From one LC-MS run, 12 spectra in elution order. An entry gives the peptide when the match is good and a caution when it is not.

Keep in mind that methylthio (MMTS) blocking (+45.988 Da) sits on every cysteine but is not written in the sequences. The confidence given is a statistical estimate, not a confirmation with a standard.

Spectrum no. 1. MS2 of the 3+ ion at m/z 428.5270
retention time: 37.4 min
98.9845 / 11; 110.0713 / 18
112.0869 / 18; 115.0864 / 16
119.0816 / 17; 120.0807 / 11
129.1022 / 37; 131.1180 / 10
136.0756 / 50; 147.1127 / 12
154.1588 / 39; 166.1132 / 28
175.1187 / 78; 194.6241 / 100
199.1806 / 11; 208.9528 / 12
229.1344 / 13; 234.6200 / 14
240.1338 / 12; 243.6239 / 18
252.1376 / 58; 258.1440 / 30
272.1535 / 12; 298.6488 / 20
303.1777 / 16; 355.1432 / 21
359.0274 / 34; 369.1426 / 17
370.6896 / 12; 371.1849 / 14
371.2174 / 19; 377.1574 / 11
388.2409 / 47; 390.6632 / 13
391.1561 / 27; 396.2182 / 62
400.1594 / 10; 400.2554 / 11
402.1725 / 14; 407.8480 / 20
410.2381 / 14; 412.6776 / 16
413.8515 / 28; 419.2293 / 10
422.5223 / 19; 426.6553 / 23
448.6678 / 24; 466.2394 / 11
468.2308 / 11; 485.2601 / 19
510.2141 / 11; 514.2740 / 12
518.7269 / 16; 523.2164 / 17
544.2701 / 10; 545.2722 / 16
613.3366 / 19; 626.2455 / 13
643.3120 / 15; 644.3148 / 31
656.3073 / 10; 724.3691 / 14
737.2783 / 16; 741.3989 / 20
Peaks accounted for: 175.1187 = y1 +R, 166.1132 = y2^2+ +R, 388.2409 = y3 +G, 194.6241 = y3^2+, 252.1376 = y4^2+ +D, 371.2174 = y3-NH3, 485.2601 = y4-H2O, 243.6239 = y4-NH3^2+, 112.0869 = immonium R-NH3, 136.0756 = immonium Y
Hits:
1. YANSDVMDGRR | more likely than not, 80%
Neutral mass: 1282.559 Da

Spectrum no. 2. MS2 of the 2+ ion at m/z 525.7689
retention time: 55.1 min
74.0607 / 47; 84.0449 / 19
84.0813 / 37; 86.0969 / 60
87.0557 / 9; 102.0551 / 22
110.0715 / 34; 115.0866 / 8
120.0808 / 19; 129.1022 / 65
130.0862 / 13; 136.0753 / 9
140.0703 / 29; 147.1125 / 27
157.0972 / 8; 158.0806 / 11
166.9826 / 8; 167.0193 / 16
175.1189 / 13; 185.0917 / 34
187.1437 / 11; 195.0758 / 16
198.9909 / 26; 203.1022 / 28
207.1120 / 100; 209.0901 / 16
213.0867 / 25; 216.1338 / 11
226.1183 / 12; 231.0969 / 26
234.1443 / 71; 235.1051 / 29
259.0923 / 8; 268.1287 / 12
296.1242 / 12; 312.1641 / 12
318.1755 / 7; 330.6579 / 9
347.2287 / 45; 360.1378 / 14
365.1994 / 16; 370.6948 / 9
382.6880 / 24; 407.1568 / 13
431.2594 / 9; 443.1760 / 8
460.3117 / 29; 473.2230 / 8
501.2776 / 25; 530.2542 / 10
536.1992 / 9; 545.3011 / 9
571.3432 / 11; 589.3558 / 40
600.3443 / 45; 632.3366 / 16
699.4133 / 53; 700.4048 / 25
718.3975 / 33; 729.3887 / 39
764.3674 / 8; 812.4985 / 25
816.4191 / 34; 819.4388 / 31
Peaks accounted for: 147.1125 = y1 +K, 234.1443 = y2 +S, 347.2287 = y3 +L, 460.3117 = y4 +I, 589.3558 = y5 +E, 718.3975 = y6 +E, 819.4388 = y7 +T, 231.0969 = b2 +ET, 129.1022 = y1-H2O, 130.0862 = y1-NH3, 216.1338 = y2-H2O, 571.3432 = y5-H2O, 213.0867 = b2-H2O, 443.1760 = b4-H2O, 102.0551 = a1, 203.1022 = a2, 360.1378 = internal TEE, 473.2230 = internal TEEI, 74.0607 = immonium T, 84.0449 = immonium E-H2O, 84.0813 = immonium K-NH3, 86.0969 = immonium L/I
Hits:
1. ETTEEILSK selected as M+1 | highly likely, 90%
Modifications: none
Backbone bonds with an ion: 7 of 8
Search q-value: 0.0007
Protein: Probable serine/threonine-protein kinase HSL1 (HSL1, P34244)
Neutral mass: 1049.523 Da (M+1 peak)

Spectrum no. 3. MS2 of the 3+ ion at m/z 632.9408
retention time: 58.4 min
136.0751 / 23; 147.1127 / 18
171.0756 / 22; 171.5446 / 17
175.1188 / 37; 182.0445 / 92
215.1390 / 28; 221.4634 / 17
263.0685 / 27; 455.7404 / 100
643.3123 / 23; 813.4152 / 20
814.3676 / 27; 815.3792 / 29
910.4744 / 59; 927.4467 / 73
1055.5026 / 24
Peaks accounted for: 147.1127 = y1 +K, 814.3676 = y7, 927.4467 = y8 +I, 1055.5026 = y9 +Q, 263.0685 = b2 +DM(ox), 643.3123 = y11-H2O^2+
Hits:
1. DM(ox)NSETFQIEQDHASK selected as M+1 | highly likely, 90%
Modifications: oxidation on M2
Backbone bonds with an ion: 5 of 15
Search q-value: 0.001
Protein: Protein kinase C-like 1 (PKC1, P24583)
Neutral mass: 1895.801 Da (M+1 peak)

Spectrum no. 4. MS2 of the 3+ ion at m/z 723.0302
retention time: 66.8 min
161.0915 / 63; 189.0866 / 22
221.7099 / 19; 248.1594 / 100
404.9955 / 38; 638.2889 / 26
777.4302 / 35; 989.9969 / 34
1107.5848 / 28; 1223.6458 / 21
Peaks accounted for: 248.1594 = y2 +TK, 777.4302 = y7, 1107.5848 = y11, 989.9969 = y19^2+, 189.0866 = b2 +ST, 161.0915 = a2
Hits:
1. STPSKDSNKN(deam)GSSVSTILDTK | about even, 50%
2. STPSKDSN(deam)KNGSSVSTILDTK | less likely, 10%
Neutral mass: 2166.069 Da

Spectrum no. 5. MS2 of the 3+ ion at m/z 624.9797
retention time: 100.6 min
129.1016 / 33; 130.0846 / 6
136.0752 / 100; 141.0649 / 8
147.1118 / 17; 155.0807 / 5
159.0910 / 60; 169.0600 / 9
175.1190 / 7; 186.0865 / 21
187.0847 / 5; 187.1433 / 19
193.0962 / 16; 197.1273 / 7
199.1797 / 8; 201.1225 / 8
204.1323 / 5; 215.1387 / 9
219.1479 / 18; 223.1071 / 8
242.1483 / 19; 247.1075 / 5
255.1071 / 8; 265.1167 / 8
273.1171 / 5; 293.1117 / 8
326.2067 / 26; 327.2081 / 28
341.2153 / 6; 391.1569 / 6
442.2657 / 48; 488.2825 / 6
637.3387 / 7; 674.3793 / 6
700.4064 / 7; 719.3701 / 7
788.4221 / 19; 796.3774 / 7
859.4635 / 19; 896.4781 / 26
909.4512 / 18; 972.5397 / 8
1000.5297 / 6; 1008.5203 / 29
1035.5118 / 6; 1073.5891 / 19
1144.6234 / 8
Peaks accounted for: 175.1190 = y1 +R, 788.4221 = y6, 859.4635 = y7 +A, 972.5397 = y8 +L, 1073.5891 = y9 +T, 1144.6234 = y10 +A, 637.3387 = y11^2+ +E, 186.0865 = b2 +AN, 273.1171 = b3 +S, 169.0600 = b2-NH3, 255.1071 = b3-H2O, 136.0752 = immonium Y
Hits:
1. ANSYYEATLADELKQR selected as M+1 | almost certain, 99%
Modifications: none
Backbone bonds with an ion: 9 of 15
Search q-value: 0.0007
Protein: ADP-ribosylation factor GTPase-activating protein effector protein 2 (AGE2, P40529)
Neutral mass: 1871.917 Da (M+1 peak)

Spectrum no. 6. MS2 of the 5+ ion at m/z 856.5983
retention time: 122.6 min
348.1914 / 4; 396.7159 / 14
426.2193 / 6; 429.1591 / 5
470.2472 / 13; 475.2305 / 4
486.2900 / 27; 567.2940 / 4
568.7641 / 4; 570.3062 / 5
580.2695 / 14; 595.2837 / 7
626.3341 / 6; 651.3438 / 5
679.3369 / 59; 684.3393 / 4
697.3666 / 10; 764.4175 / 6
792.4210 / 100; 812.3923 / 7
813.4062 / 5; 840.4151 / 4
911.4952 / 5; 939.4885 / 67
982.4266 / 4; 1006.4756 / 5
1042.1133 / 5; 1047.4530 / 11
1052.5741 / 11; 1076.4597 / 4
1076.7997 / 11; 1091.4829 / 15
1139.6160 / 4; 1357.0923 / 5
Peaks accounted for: 426.2193 = y3 +HNR, 626.3341 = y5 +SL, 697.3666 = y6 +A, 812.3923 = y7 +D, 475.2305 = y8^2+ +H, 1006.4756 = y9 +G, 1091.4829 = y19^2+, 1047.4530 = y28^3+, 1076.4597 = y29^3+ +S, 580.2695 = b5, 679.3369 = b6 +V, 792.4210 = b7 +L, 396.7159 = b7^2+, 939.4885 = b8 +F, 470.2472 = b8^2+, 1052.5741 = b9 +I, 1139.6160 = b10 +S, 570.3062 = b10^2+, 651.3438 = a6, 911.4952 = a8, 348.1914 = internal FIS, 429.1591 = internal PTN(deam)D, 1076.7997 = y29^3+ isotope
Hits:
1. HLVDDVLFISPTN(deam)DGSEEKPTEVTFQEDEGHDASLHNR | about even, 60%
2. HLVDDVLFISPTNDGSEEKPTEVTFQEDEGHDASLHNR selected as M+1 | less likely, 15%
3. HLVDDVLFISPTNDGSEEKPTEVTFQ(deam)EDEGHDASLHNR | less likely, 5%
Neutral mass: 4277.955 Da

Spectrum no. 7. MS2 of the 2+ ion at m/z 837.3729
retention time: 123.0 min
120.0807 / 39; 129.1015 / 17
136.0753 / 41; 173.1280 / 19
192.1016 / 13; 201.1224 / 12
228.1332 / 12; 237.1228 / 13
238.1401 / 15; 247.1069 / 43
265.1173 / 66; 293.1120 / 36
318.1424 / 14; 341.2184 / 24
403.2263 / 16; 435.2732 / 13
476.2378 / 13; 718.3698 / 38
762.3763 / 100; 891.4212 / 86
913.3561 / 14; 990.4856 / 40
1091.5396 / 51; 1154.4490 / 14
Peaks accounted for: 891.4212 = y8, 1154.4490 = y10 +NC, 293.1120 = b2 +EY, 129.1015 = y1-H2O, 265.1173 = a2, 341.2184 = internal IIN, 136.0753 = immonium Y
Hits:
1. EYIINCPMTSAQEK selected as M+1 | about even, 60%
Neutral mass: 1672.731 Da (M+1 peak)

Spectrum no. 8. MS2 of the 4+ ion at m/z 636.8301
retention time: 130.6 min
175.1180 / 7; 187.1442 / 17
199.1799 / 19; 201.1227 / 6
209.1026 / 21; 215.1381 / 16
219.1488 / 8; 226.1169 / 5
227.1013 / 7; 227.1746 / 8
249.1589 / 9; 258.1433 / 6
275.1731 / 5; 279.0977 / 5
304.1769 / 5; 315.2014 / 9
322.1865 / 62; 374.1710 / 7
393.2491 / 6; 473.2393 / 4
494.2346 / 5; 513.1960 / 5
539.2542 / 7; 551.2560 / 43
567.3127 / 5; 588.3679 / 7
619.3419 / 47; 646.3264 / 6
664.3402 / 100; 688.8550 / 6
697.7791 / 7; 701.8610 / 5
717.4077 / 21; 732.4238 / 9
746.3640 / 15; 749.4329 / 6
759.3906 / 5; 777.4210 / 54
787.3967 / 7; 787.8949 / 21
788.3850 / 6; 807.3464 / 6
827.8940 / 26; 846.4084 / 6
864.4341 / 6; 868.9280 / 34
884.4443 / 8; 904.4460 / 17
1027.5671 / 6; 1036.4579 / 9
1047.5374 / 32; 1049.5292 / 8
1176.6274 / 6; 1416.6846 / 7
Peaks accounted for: 393.2491 = y3 +FVK, 619.3419 = y5 +PE, 732.4238 = y6 +L, 1047.5374 = y9 +GEE, 688.8550 = y12^2+ +SNK, 746.3640 = y13^2+ +D, 827.8940 = y14^2+ +Y, 884.4443 = y15^2+ +L, 209.1026 = b2 +HA, 322.1865 = b3 +L, 494.2346 = b5 +GN(deam), 551.2560 = b6 +G, 664.3402 = b7 +I, 777.4210 = b8 +I, 304.1769 = b3-H2O, 646.3264 = b7-H2O, 749.4329 = a8, 199.1799 = internal II-CO, 227.1013 = internal PE, 227.1746 = internal II, 279.0977 = internal YD, 374.1710 = internal PEF, 473.2393 = internal PEFV
Hits:
1. HALGN(deam)GIILYDSNKGEELPEFVK | highly likely, 95%
Modifications: deamidation on N5
Backbone bonds with an ion: 13 of 22
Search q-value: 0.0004
Protein: Vitamin H transporter (VHT1, P53241)
Neutral mass: 2543.291 Da

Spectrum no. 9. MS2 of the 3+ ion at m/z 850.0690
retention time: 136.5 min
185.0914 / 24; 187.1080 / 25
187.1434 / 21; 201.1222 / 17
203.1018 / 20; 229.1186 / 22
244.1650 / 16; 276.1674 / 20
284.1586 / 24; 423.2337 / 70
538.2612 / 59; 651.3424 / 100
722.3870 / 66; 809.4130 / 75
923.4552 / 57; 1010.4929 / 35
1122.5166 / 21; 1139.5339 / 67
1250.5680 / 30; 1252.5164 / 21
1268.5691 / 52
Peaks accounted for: 276.1674 = y2 +TR, 423.2337 = y3 +F, 538.2612 = y4 +D, 651.3424 = y5 +L, 722.3870 = y6 +A, 809.4130 = y7 +S, 923.4552 = y8 +N, 1010.4929 = y9 +S, 1139.5339 = y10 +E, 1268.5691 = y11 +E, 203.1018 = b2 +TT, 1122.5166 = y10-NH3, 1250.5680 = y11-H2O, 185.0914 = b2-H2O, 284.1586 = b3-H2O, 187.1080 = internal VS, 201.1222 = internal TV, 229.1186 = internal VE
Hits:
1. TTVSPYNSIESVEESNSALDFTR selected as M+2 | highly likely, 95%
Modifications: none
Backbone bonds with an ion: 11 of 22
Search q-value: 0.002
Protein: Sulfite efflux pump SSU1 (SSU1, P41930)
Neutral mass: 2547.185 Da (M+2 peak)

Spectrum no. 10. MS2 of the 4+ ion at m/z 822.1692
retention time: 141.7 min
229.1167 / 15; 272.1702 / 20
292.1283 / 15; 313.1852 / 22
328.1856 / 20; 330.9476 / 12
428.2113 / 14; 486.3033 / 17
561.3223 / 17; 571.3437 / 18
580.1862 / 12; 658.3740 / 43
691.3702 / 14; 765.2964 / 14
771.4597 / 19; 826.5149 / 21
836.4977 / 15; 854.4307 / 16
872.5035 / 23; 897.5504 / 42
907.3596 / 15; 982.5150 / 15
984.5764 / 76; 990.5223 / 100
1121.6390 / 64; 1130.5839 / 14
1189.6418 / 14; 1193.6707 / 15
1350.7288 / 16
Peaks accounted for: 272.1702 = y2 +PR, 486.3033 = y4 +TI, 826.5149 = y7 +NLI, 897.5504 = y8 +A, 984.5764 = y9 +S, 1121.6390 = y10 +H, 561.3223 = y10^2+, 1350.7288 = y13 +SAA, 990.5223 = y20^2+, 313.1852 = b3 +NVV, 428.2113 = b4 +D, 229.1167 = internal DI, 328.1856 = internal VDI
Hits:
1. NVVDIFSDDDGKPSSSSLASAAHSANLITIPR selected as M+1 | highly likely, 90%
Modifications: none
Backbone bonds with an ion: 10 of 31
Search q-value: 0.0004
Protein: Putative mitochondrial carnitine O-acetyltransferase (YAT1, P80235)
Neutral mass: 3284.648 Da (M+1 peak)

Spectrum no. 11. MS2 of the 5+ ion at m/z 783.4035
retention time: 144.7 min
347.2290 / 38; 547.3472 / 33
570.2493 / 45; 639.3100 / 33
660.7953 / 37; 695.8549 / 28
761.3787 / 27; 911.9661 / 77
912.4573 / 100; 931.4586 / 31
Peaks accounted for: 347.2290 = y3 +SIK, 547.3472 = y5 +TV, 911.9661 = y16^2+, 639.3100 = b11^2+, 695.8549 = b12^2+ +I, 931.4586 = b16^2+
Hits:
1. IKTYHSSEPAYIEEVNLIGDESNKFQELQTVSIK selected as M+3 | about even, 55%
Neutral mass: 3911.981 Da (M+3 peak)

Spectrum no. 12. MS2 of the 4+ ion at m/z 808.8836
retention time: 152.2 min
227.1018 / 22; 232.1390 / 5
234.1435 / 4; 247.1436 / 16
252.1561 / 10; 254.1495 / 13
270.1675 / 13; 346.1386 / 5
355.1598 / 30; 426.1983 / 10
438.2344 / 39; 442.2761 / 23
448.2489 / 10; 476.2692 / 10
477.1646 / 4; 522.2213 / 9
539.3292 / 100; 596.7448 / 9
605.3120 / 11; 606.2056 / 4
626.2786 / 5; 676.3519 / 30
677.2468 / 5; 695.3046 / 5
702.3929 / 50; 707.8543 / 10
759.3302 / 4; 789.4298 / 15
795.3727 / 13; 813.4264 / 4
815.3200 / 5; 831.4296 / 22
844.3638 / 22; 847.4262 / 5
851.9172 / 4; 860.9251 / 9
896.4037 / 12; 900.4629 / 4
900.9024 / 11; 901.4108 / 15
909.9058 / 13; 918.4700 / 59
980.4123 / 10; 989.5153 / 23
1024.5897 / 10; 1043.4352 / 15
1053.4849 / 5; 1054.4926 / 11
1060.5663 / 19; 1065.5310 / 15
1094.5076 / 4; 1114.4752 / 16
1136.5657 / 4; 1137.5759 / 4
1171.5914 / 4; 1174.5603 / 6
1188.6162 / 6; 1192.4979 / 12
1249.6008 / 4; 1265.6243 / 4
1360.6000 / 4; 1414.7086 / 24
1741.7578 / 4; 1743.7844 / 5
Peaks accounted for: 234.1435 = y2 +SK, 476.2692 = y4 +EL, 605.3120 = y5 +E, 676.3519 = y6 +A, 789.4298 = y7 +I, 918.4700 = y8 +E, 989.5153 = y9 +A, 1060.5663 = y10 +A, 1188.6162 = y11 +Q, 1414.7086 = y13 +PE, 707.8543 = y13^2+, 980.4123 = b7, 1192.4979 = b9 +PD, 596.7448 = b9^2+, 759.3302 = b12^2+ +PVE, 909.9058 = b15^2+ +TSI, 900.4629 = y8-H2O, 1171.5914 = y11-NH3, 442.2761 = b3-H2O, 1094.5076 = b9-H3PO4, 844.3638 = b14-H2O^2+, 860.9251 = b15-H3PO4^2+, 900.9024 = b15-H2O^2+, 901.4108 = b15-NH3^2+, 1265.6243 = b23-H3PO4^2+, 227.1018 = internal PE, 355.1598 = internal PEQ, 426.1983 = internal PEQA, 626.2786 = internal PEQAAE
Hits:
1. RRFSS(ph)EHPDPVETSIPEQAAEIAEELSK | about even, 45%
2. RRFS(ph)SEHPDPVETSIPEQAAEIAEELSK | about even, 40%
Protein: Pre-mRNA-splicing factor ATP-dependent RNA helicase PRP43 (PRP43, P53131)
Neutral mass: 3231.505 Da

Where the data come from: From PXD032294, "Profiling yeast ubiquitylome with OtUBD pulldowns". Sampled organism(s): Saccharomyces cerevisiae. Conditions of this sample: material: whole cell lysate, affinity pulldown eluate; medium: YPD; time: mid-exponential phase. Digestion: trypsin. MS instrument: Q Exactive.